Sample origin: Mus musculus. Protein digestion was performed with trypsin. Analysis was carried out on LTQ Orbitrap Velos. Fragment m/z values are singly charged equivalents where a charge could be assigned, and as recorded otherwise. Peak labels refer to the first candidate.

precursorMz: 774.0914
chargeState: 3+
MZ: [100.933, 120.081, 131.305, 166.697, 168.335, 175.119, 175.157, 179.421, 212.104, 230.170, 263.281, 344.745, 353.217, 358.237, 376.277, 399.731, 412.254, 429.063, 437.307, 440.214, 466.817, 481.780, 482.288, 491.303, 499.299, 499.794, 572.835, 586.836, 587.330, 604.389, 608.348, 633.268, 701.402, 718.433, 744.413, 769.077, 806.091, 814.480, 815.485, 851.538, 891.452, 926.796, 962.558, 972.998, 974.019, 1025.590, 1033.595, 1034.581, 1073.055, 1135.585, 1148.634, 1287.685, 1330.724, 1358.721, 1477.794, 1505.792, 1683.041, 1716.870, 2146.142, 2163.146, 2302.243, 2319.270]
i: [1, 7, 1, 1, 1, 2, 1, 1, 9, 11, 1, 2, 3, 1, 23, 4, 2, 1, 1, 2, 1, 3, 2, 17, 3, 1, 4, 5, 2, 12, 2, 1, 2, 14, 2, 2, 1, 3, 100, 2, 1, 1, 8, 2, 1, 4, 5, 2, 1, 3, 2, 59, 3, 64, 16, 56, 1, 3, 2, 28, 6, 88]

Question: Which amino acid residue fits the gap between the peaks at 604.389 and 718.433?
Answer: A residue mass of 114.043, that of asparagine (N), matches the observed gap of 114.044.

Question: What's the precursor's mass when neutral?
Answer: It is 2319.252 Da, since (m/z − 1.00728) × 3 gives that value.

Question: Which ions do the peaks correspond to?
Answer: 376.277: y1; 491.303: y2; 604.389: y3; 718.433: y4; 815.485: y5; 962.558: y6; 481.780: y6++; 1033.595: y7; 344.745: b2++; 851.538: b3; 1025.590: b4; 586.836: b5++; 1287.685: b6; 1358.721: b7; 1505.792: b8; 1716.870: b10; 972.998: b12++; 701.402: y4-NH3; 399.731: y5-NH3++; 1330.724: a7; 1477.794: a8; 212.104: int PN; 440.214: int PNID; 120.081: imm. F; 230.170: tag ion

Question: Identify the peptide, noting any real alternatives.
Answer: (tmt)-K(tmt)TYC(pam)FDAFPNIDK(tmt)
How sure: 99%

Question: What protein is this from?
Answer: Alpha/beta hydrolase domain-containing protein 17B (Abhd17b, Q7M759), residues 207 to 219.

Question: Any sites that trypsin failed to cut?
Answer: 1 in total, after K1.

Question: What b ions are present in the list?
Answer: b2, b3, b4, b5, b6, b7, b8, b10 and b12.

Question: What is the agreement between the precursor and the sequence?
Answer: The m/z calculates to 774.0920, so the error is -0.8 ppm.